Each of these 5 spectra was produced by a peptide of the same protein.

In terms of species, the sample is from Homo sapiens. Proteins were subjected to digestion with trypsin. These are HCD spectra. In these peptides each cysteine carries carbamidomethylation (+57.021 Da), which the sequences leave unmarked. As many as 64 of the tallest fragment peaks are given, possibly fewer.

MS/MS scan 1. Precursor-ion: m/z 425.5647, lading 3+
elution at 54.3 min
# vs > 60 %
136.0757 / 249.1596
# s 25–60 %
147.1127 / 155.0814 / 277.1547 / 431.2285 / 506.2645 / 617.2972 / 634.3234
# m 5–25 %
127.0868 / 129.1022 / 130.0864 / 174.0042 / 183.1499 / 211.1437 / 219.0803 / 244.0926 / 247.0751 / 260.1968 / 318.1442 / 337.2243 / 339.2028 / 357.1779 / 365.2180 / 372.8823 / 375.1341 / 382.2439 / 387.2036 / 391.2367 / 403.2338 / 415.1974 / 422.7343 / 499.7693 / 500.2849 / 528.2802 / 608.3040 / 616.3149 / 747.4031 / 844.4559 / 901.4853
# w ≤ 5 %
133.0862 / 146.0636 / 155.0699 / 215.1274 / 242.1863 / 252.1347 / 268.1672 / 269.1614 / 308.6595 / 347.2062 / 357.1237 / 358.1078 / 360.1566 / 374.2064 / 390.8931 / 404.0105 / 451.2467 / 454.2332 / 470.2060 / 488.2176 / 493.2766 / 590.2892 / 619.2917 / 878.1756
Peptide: YLPGPLQDMLK
Assignment confidence: 99%
Annotation: int PG-CO (127.0868); y1-H2O (129.1022); y1-NH3 (130.0864); imm(Y) (136.0757); y1 (147.1127); int PG (155.0814); int LP-CO (183.1499); int LP (211.1437); int DM-CO (219.0803); y2-H2O (242.1863); int QD (244.0926); int DM (247.0751); a2 (249.1596); int PGP (252.1347); y2 (260.1968); int LPG (268.1672); b2 (277.1547); y5-H2O^2 (308.6595); int PLQ (339.2028); int LQD (357.1779); int DML (360.1566); int LPGP (365.2180); b3 (374.2064); int QDM (375.1341); y3 (391.2367); a4 (403.2338); y7^2 (422.7343); b4 (431.2285); y8^2 (451.2467); int LQDM (488.2176); int PGPLQ (493.2766); y9^2 (499.7693); a5 (500.2849); y4 (506.2645); b5 (528.2802); int PGPLQD (608.3040); y5-H2O (616.3149); y5-NH3 (617.2972); y5 (634.3234); y6 (747.4031); y7 (844.4559); y8 (901.4853)

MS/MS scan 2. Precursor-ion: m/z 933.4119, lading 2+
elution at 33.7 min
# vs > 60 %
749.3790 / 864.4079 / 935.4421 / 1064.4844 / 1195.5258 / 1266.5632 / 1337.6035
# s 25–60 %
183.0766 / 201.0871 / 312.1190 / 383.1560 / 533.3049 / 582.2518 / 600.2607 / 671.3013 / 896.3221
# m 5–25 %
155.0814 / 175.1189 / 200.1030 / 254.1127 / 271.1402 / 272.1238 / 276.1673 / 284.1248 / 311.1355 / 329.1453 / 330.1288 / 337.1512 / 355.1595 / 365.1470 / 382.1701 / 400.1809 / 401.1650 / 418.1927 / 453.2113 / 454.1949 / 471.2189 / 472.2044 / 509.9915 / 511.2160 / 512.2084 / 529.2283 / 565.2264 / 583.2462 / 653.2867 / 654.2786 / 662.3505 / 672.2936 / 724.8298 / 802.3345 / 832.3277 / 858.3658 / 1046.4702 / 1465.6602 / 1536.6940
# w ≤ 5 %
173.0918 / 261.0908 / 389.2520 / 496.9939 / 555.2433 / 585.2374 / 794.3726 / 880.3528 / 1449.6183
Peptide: EAEAQAAMEAN[Deamidated]SEGSLTR
Assignment confidence: 99%
Annotation: a2 (173.0918); y1 (175.1189); b2-H2O (183.0766); int AQ (200.1030); b2 (201.0871); int AEA-H2O (254.1127); int ME (261.0908); int AQA (271.1402); int AEA (272.1238); y2 (276.1673); int EAQ-H2O (311.1355); b3-H2O (312.1190); int EAQ (329.1453); b3 (330.1288); b4-H2O (383.1560); y3 (389.2520); int AEAQ (400.1809); b4 (401.1650); b5-H2O (511.2160); b5 (529.2283); y5 (533.3049); b6-H2O (582.2518); b6 (600.2607); b7-H2O (653.2867); b7-NH3 (654.2786); y6 (662.3505); b7 (671.3013); y14-NH3^2 (724.8298); y7 (749.3790); b8 (802.3345); y8 (864.4079); y9 (935.4421); y10-H2O (1046.4702); y10 (1064.4844); y11 (1195.5258); y12 (1266.5632); y13 (1337.6035); y14 (1465.6602); y15 (1536.6940)

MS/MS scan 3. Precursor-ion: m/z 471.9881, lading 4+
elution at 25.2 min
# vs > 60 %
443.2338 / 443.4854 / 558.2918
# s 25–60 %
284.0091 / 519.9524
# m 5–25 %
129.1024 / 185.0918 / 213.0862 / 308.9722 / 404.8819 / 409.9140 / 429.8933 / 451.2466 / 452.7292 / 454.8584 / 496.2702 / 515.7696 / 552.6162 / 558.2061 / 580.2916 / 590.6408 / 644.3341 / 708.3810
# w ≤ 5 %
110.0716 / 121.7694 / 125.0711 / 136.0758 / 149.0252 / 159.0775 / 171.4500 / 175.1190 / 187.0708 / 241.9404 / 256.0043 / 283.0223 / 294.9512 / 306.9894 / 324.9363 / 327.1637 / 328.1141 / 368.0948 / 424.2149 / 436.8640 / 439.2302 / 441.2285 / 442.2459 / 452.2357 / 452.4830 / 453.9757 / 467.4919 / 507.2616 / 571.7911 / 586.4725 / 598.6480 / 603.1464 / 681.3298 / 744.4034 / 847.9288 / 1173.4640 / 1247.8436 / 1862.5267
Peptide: DPDAAKKEEERQEALR
Assignment confidence: 90%
Annotation: int DA-CO (159.0775); y1 (175.1190); a2 (185.0918); int DA (187.0708); b2 (213.0862); b3 (328.1141); y10^3 (429.8933); y7-H2O^2 (442.2459); y15^4 (443.2338); y15^4 M+1 (443.4854); y7^2 (451.2466); precursor-H2O^4 (467.4919); y12^3 (496.2702); y8-NH3^2 (507.2616); y8^2 (515.7696); y13^3 (519.9524); y14^3 (558.2918); y9^2 (580.2916); y15^3 (590.6408); y10^2 (644.3341); y11^2 (708.3810)

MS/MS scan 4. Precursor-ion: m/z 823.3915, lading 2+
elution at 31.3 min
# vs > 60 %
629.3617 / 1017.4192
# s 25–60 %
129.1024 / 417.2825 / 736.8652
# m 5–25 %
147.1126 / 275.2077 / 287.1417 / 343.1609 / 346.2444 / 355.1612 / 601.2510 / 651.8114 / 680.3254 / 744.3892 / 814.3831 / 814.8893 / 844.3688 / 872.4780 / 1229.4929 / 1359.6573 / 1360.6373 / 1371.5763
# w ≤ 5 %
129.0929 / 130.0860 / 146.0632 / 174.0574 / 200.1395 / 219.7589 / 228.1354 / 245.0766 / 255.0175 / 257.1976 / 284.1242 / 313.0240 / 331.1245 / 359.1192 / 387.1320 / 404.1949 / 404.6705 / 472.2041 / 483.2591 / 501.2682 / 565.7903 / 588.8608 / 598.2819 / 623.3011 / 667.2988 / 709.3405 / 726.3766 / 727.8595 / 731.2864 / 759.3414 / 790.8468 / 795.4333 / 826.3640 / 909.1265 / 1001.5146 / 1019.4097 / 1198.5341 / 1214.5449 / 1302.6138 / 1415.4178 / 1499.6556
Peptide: [Acetyl]-MLGGDEEKDPDAAKK
Assignment confidence: 99%
Annotation: y1-H2O (129.1024); y1-NH3 (130.0860); a1 (146.0632); y1 (147.1126); b1 (174.0574); int AK (200.1395); int LGG (228.1354); int DE (245.0766); y2-H2O (257.1976); y2 (275.2077); int PDA (284.1242); b2 (287.1417); int LGGD (343.1609); y3 (346.2444); int PDAA (355.1612); int GGDE (359.1192); y4 (417.2825); int PDAAK (483.2591); y9^2 (501.2682); y10^2 (565.7903); y11^2 (623.3011); y6 (629.3617); y12^2 (651.8114); y13^2 (680.3254); y7-H2O (726.3766); y14-H2O^2 (727.8595); y14^2 (736.8652); y7 (744.3892); precursor-H2O^2 (814.3831); precursor-H2O^2 M+1 (814.8893); y8 (872.4780); y9 (1001.5146); b9 (1017.4192); b11 (1229.4929); y12 (1302.6138); b13 (1371.5763); b14 (1499.6556)

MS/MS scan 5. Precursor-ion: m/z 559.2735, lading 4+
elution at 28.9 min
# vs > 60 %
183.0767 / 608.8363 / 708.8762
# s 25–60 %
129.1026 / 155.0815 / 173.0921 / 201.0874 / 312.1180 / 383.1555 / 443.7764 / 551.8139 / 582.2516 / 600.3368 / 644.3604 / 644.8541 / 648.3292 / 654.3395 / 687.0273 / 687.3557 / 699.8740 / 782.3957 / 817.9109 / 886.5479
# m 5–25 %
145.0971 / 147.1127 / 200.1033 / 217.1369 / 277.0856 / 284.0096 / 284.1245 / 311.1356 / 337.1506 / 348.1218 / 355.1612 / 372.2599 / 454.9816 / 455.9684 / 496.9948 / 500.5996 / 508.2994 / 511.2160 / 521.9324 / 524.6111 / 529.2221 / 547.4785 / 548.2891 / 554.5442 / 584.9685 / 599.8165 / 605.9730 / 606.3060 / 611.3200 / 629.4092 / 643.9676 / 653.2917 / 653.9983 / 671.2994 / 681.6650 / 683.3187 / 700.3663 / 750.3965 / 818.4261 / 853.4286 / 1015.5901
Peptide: EAEAQAAM[Oxidation]EANSEGSLTRPKK
Assignment confidence: 99%
Annotation: y1-H2O (129.1026); y1 (147.1127); a2 (173.0921); b2-H2O (183.0767); int AQ (200.1033); b2 (201.0874); int M[Oxidation]E (277.0856); b3-H2O (312.1180); int AM[Oxidation]E (348.1218); y3 (372.2599); b4-H2O (383.1555); y8^2 (443.7764); y9^2 (508.2994); b5-H2O (511.2160); y14^3 (521.9324); b5 (529.2221); y10^2 (551.8139); b6-H2O (582.2516); y11^2 (608.8363); y5 (629.4092); y12^2 (644.3604); b7-H2O (653.2917); b7 (671.2994); y13-H2O^2 (699.8740); y13-NH3^2 (700.3663); y13^2 (708.8762); y14-CH4SO^2 (750.3965); y14^2 (782.3957); y15^2 (817.9109); y16^2 (853.4286); y8 (886.5479); y9 (1015.5901)

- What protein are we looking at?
  Complexin-1 (CPLX1, O14810).

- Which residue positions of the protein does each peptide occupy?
  MLGGDEEKDPDAAKK (19-33), DPDAAKKEEERQEALR (27-42), EAEAQAAMEANSEGSLTR (79-96), EAEAQAAMEANSEGSLTRPKK (79-99), YLPGPLQDMLK (123-133).

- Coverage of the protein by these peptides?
  Covered: 56 of 134 residues = 42%.